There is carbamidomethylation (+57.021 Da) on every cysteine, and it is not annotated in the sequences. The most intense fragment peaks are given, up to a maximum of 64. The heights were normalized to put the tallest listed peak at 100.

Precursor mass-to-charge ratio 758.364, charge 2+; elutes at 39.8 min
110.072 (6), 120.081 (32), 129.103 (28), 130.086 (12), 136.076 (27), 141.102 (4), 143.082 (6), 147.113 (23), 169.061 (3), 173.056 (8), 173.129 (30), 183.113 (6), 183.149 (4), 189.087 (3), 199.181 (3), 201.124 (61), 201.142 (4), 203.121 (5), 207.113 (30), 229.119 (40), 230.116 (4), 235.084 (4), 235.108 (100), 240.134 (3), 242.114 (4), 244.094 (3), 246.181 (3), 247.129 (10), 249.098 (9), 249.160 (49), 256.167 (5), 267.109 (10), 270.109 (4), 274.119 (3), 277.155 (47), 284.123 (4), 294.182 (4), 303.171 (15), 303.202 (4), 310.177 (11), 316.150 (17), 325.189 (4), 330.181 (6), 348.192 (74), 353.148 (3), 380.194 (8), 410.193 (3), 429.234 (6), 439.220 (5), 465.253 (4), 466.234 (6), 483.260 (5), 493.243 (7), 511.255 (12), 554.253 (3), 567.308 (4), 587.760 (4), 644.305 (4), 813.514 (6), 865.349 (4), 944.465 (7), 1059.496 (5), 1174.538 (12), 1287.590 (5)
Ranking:
1. DLLDDTEFKEYK (prob. 99%)
Calculated monoisotopic mass: 1514.7141 Da; Intensity explained: 34%; Bonds covered: 8 of 11; Protein: Apolipoprotein A-I (APOA1, B5XBH3); Residues: 52-63; Organism: Salmo salar; Neutral mass: 1514.713 Da; Order taken from the database: D1-L2, T6-F8
Marked peaks:
110.072 6 unknown
120.081 32 Imm-F
129.103 28 y1-H2O+
130.086 12 y1-NH3+
136.076 27 Imm-Y
141.102 4 unknown
143.082 6 unknown
147.113 23 y1+
169.061 3 unknown
173.056 8 unknown
173.129 30 unknown
183.113 6 unknown
183.149 4 unknown
189.087 3 unknown
199.181 3 unknown
201.124 61 a2+
201.142 4 unknown
203.121 5 unknown
207.113 30 unknown
229.119 40 b2+
230.116 4 unknown
235.084 4 unknown
235.108 100 unknown
240.134 3 unknown
242.114 4 unknown
244.094 3 unknown
246.181 3 unknown
247.129 10 unknown
249.098 9 unknown
249.160 49 unknown
256.167 5 unknown
267.109 10 unknown
270.109 4 unknown
274.119 3 unknown
277.155 47 unknown
284.123 4 unknown
294.182 4 unknown
303.171 15 unknown
303.202 4 unknown
310.177 11 y2+
316.150 17 unknown
325.189 4 unknown
330.181 6 unknown
348.192 74 unknown
353.148 3 unknown
380.194 8 unknown
410.193 3 unknown
429.234 6 unknown
439.220 5 y3+
465.253 4 unknown
466.234 6 unknown
483.260 5 unknown
493.243 7 unknown
511.255 12 unknown
554.253 3 b5-H2O+
567.308 4 y4+
587.760 4 y9++
644.305 4 y10++
813.514 6 unknown
865.349 4 unknown
944.465 7 y7+
1059.496 5 y8+
1174.538 12 y9+
1287.590 5 y10+

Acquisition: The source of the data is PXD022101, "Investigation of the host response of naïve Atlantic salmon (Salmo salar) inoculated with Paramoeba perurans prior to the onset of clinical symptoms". Sample: Salmo salar. Sample details: material: blood serum. Digestion was done with trypsin. Setup: Q Exactive, HCD.